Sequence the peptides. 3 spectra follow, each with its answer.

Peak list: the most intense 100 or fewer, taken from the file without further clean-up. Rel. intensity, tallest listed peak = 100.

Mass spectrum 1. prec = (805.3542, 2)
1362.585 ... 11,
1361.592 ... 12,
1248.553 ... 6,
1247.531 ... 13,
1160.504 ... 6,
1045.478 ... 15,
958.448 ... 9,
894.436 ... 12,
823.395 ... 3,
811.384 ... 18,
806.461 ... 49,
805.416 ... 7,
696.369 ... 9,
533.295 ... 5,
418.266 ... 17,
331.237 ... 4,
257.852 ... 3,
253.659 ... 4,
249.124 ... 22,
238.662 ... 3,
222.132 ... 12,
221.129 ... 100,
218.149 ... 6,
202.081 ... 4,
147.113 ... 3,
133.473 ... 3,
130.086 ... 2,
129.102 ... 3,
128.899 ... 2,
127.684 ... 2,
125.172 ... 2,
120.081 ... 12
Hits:
1) TFNSDSFDYDSLAK, 0.99
Elemental formula: C71H100N16O27; Mass error: -0.3 ppm; Share of listed intensity explained: 75%; Observed mass: 1608.694 Da
Ion assignments:
* 120.08 = F immonium
* 129.10 = y1-H2O
* 130.09 = y1-NH3
* 147.11 = y1
* 202.08 = NS internal
* 218.15 = y2
* 221.13 = a2
* 222.13 = a2 M+1
* 249.12 = b2
* 331.24 = y3
* 418.27 = y4
* 533.30 = y5
* 696.37 = y6
* 811.38 = y7
* 958.45 = y8
* 1045.48 = y9
* 1160.50 = y10
* 1247.53 = y11
* 1361.59 = y12
* 1362.59 = y12 M+1

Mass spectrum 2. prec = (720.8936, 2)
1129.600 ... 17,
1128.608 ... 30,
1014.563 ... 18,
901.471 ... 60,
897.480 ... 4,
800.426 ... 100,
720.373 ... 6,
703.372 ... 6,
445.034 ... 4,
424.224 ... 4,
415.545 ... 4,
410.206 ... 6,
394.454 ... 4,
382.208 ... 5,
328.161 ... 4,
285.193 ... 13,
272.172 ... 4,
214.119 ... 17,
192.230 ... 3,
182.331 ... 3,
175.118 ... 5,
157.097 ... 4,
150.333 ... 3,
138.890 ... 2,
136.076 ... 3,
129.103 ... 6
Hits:
1) VGGVNLTPNVEVSR, 0.99
Elemental formula: C61H105N19O21; Mass error: -0.4 ppm; Share of listed intensity explained: 77%; Observed mass: 1439.773 Da
Ion assignments:
* 129.10 = a2
* 157.10 = b2
* 175.12 = y1
* 214.12 = b3
* 328.16 = GGVN internal
* 410.21 = b5-NH3
* 703.37 = y6
* 800.43 = y7
* 901.47 = y8
* 1014.56 = y9
* 1128.61 = y10

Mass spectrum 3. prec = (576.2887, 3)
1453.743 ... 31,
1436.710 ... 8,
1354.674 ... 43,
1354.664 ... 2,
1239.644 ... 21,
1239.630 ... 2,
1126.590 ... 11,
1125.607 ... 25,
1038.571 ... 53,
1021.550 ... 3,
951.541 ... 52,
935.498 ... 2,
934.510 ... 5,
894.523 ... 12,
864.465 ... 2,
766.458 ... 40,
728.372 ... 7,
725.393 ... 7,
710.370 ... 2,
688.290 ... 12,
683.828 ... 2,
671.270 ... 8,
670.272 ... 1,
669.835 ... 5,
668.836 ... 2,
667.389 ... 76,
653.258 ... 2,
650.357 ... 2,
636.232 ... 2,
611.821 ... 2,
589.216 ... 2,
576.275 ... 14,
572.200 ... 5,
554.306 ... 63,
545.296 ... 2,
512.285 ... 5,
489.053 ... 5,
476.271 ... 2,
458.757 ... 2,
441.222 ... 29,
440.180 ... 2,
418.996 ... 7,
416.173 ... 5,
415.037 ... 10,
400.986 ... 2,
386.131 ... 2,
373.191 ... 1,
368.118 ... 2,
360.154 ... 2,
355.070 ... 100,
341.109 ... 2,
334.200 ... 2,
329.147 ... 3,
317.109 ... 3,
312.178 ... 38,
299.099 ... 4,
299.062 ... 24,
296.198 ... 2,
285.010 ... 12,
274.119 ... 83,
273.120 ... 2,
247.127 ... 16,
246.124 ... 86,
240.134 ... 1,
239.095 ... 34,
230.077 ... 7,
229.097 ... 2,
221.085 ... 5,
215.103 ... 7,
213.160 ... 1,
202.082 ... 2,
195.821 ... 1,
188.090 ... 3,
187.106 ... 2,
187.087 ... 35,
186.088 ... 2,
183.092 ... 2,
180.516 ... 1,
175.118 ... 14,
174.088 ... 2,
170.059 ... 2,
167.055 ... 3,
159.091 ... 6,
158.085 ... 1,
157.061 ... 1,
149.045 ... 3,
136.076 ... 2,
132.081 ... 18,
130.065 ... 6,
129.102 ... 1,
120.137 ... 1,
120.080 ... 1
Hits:
1) SWVDNSSGQVILEHR, 0.99
Elemental formula: C74H115N23O25; Mass error: +0.5 ppm; Share of listed intensity explained: 66%; Observed mass: 1725.844 Da
Ion assignments:
* 159.09 = W immonium
* 174.09 = NS-CO internal
* 175.12 = y1
* 186.09 = GQ internal
* 187.11 = VD-CO internal
* 202.08 = NS internal
* 213.16 = VI internal
* 215.10 = VD internal
* 230.08 = DN internal
* 246.12 = a2
* 247.13 = a2 M+1
* 273.12 = SGQ internal
* 274.12 = b2
* 299.10 = DNS-H2O internal
* 312.18 = y2
* 317.11 = DNS internal
* 329.15 = VDN internal
* 334.20 = y5^2
* 360.15 = SSGQ internal
* 373.19 = b3
* 441.22 = y3
* 476.27 = y8^2
* 554.31 = y4
* 611.82 = y11-NH3^2
* 650.36 = y5-NH3
* 667.39 = y5
* 668.84 = y12-H2O^2
* 766.46 = y6
* 894.52 = y7
* 934.51 = y8-NH3
* 951.54 = y8
* 1021.55 = y9-NH3
* 1038.57 = y9
* 1125.61 = y10
* 1239.64 = y11
* 1354.67 = y12
* 1436.71 = y13-NH3
* 1453.74 = y13

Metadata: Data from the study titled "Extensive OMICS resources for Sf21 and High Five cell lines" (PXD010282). The study's record names Spodoptera frugiperda and Trichoplusia ni. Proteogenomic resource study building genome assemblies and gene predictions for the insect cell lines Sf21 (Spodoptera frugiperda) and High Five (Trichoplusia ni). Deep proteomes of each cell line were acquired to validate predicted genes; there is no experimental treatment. The proteins were cleaved with trypsin. Where isotope peaks gave a fragment's charge, it was converted to its singly charged m/z.